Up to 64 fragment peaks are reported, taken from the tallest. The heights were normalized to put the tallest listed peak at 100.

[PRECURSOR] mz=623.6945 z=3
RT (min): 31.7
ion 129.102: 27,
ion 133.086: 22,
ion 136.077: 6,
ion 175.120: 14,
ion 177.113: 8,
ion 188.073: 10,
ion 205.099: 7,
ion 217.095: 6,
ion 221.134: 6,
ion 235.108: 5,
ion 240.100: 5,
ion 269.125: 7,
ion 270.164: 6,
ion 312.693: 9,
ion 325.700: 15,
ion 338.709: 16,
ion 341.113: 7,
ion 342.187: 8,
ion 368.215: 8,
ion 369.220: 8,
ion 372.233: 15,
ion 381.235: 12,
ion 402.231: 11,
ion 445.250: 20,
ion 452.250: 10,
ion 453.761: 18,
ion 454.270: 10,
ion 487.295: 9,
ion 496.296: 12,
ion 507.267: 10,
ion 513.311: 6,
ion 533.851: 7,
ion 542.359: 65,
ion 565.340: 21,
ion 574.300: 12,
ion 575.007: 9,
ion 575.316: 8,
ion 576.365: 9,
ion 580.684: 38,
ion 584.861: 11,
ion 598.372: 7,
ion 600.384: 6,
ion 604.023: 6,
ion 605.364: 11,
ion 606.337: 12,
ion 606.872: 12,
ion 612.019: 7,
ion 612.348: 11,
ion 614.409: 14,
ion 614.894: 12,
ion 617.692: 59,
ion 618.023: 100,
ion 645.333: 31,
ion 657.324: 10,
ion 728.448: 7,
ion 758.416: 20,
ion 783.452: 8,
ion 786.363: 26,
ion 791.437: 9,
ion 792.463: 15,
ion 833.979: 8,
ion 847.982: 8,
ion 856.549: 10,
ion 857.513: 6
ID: ERELEEARKKLAQIR
Confidence in the match: firm
Mods: none
Chemical formula: C79H141N27O25
Calculated mass: 1868.0592 Da
Explained intensity: 43%
Cleavages seen: 8 of 14
Neutral mass: 1868.062 Da
Order taken from the database: E3-E5, A7-K10, A12-Q13
Peaks accounted for: 175.120 is y1 +R, 487.295 is y4 +AQI, 600.384 is y5 +L, 542.359 is y9²⁺, 606.872 is y10²⁺ +E, 792.463 is y13²⁺ +ELE, 580.684 is y14³⁺ +R, 657.324 is b5, 786.363 is b6 +E, 791.437 is b13²⁺, 847.982 is b14²⁺ +I, 533.851 is y9-NH3²⁺, 598.372 is y10-NH3²⁺, 783.452 is y13-H2O²⁺, 269.125 is b2-NH3, 617.692 is p-H2O³⁺, 618.023 is p-NH3³⁺

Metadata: The material is from Homo sapiens. Sample details: material: blood serum; clinical group: healthy; extract: endogenous peptides (below 10 kDa ultrafiltrate, C18 desalted). Digestion protocol: none (no protease). Data acquired on Q Exactive HF.